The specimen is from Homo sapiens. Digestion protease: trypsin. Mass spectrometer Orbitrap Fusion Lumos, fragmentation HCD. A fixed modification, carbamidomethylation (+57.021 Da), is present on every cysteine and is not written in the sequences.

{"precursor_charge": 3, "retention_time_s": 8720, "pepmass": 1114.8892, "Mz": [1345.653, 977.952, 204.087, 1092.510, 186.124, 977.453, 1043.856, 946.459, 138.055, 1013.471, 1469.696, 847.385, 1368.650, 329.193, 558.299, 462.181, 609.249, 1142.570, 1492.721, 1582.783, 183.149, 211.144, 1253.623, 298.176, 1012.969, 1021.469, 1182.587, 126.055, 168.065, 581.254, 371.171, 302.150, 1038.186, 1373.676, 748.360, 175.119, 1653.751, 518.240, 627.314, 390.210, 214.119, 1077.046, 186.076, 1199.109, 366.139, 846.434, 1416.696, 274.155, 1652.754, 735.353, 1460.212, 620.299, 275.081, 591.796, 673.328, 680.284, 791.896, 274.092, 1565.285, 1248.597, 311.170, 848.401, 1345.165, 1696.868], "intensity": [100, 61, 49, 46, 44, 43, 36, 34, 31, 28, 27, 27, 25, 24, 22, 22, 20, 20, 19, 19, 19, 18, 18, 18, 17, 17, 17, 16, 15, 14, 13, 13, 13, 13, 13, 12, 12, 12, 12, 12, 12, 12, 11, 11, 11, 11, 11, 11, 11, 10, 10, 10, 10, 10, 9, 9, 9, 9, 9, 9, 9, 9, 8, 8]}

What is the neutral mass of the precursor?
The m/z less the proton mass (1.00728), all multiplied by 3, is 3341.646 Da.

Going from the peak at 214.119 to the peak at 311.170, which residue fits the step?
Difference 97.051, in line with proline (P) (residue mass 97.053).

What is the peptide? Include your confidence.
NVPLSSGSGFIMSEAGLIITN(deam)AHVVSSN(deam)SAAPGR [very strong, 99%]

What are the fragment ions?
y1 175.119
y3 329.193
y6 558.299
y7 673.328
y9 847.385
y12 1182.587
y12 2+ 591.796
y13 1253.623
y13 2+ 627.314
y14 1368.650
y15 1469.696
y15 2+ 735.353
y16 1582.783
y16 2+ 791.896
y22 2+ 1077.046
y23 2+ 1142.570
y29 2+ 1416.696
y30 2+ 1460.212
y32 2+ 1565.285
y32 3+ 1043.856
b2 214.119
b3 311.170
b10 946.459
b24 2+ 1199.109
a2 186.124
internal PLS 298.176